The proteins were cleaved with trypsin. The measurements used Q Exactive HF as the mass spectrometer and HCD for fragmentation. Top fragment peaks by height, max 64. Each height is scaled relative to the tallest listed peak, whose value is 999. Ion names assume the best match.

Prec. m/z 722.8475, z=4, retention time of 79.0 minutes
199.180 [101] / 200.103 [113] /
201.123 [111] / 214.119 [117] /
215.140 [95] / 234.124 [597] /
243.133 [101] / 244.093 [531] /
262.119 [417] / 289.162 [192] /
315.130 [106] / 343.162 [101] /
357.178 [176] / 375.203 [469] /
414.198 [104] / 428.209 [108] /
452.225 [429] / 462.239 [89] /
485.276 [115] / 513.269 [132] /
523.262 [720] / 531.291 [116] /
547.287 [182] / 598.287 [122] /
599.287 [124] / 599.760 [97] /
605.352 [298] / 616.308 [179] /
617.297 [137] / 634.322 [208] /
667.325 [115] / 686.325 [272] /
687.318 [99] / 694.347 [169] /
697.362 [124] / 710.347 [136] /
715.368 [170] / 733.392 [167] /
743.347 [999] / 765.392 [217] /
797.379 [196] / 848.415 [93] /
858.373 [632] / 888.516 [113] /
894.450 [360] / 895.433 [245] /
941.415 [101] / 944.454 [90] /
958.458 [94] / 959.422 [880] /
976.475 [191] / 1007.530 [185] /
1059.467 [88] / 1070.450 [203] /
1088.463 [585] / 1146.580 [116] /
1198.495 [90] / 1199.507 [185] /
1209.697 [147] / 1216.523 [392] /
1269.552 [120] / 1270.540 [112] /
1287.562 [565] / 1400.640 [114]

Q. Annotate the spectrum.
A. 200.103 (internal-AQ); 201.123 (internal-LS); 214.119 (internal-GVG); 215.140 (internal-EI-CO); 234.124 (a2); 243.133 (internal-EI); 244.093 (internal-DQ); 262.119 (b2); 289.162 (y2); 343.162 (internal-VDQ); 357.178 (internal-DQL); 375.203 (b3); 414.198 (internal-AVDQ); 452.225 (y3); 462.239 (b4); 523.262 (y4); 599.760 (y10-H2O++); 616.308 (b6-H2O); 617.297 (b6-NH3); 634.322 (b6); 686.325 (y5); 733.392 (b7); 743.347 (y6); 848.415 (b8); 858.373 (y7); 941.415 (y8-H2O); 958.458 (b9-H2O); 959.422 (y8); 976.475 (b9); 1070.450 (y9-H2O); 1088.463 (y9); 1146.580 (b11); 1199.507 (y10-NH3); 1216.523 (y10); 1269.552 (y11-H2O); 1270.540 (y11-NH3); 1287.562 (y11); 1400.640 (y12)

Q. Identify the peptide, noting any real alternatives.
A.
1) NFLSTAVDQLGVGGEIAQETDGYAYNR, 0.99